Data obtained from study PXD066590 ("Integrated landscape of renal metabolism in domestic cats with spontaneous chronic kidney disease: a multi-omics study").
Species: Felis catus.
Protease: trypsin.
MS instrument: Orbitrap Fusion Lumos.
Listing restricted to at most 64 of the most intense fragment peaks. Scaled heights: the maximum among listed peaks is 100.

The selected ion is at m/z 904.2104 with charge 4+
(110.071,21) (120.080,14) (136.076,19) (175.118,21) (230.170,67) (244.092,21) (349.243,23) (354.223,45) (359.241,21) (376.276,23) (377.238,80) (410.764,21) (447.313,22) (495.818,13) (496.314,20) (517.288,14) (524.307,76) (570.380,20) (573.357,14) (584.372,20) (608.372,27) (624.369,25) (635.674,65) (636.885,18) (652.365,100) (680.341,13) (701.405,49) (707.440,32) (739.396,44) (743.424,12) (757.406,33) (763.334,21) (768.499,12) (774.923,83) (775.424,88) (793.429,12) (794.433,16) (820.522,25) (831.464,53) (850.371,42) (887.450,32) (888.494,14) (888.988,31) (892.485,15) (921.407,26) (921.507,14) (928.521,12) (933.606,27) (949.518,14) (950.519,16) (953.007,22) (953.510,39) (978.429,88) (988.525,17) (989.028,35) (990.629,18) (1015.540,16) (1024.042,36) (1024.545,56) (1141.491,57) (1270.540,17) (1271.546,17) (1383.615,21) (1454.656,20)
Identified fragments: 110.071 = imm H | 136.076 = imm Y | 175.118 = y1 | 230.170 = whole tag | 244.092 = internal NE | 354.223 = b5^2+ | 359.241 = y3 | 410.764 = b6^2+ | 495.818 = b8^2+ | 570.380 = b4 | 608.372 = b11^2+ | 636.885 = b12^2+ | 701.405 = b13^2+ | 707.440 = b5 | 763.334 = y6 | 774.923 = b14^2+ | 775.424 = b14^2+ isotope | 820.522 = b6 | 831.464 = b15^2+ | 850.371 = y7 | 888.494 = b16^2+ | 921.407 = y8 | 933.606 = b7 | 953.007 = b17^2+ | 953.510 = b17^2+ isotope | 978.429 = y9 | 988.525 = b18^2+ | 989.028 = b18^2+ isotope | 990.629 = b8 | 1015.540 = b19-NH3^2+ | 1024.042 = b19^2+ | 1024.545 = b19^2+ isotope | 1141.491 = y10 | 1270.540 = y11 | 1271.546 = y11 isotope | 1383.615 = y12 | 1454.656 = y13
Interpretation: [TMT6plex]-VLGAHILGPGAGEM[Oxidation]INEAALALEYGASC[Carbamidomethyl]EDIAR
Assignment confidence: 99%
Elemental formula: C153[13C]4H254N41[15N]O51S2 | Monoisotopic mass: 3612.8119 Da | Precursor error: +0.2 ppm | Matched intensity: 62% | Bond coverage: 24 of 32 | Measured neutral mass: 3612.812 Da | Stretches of unproven order: V1-A4, P9-A11, C28-D30, I31-A32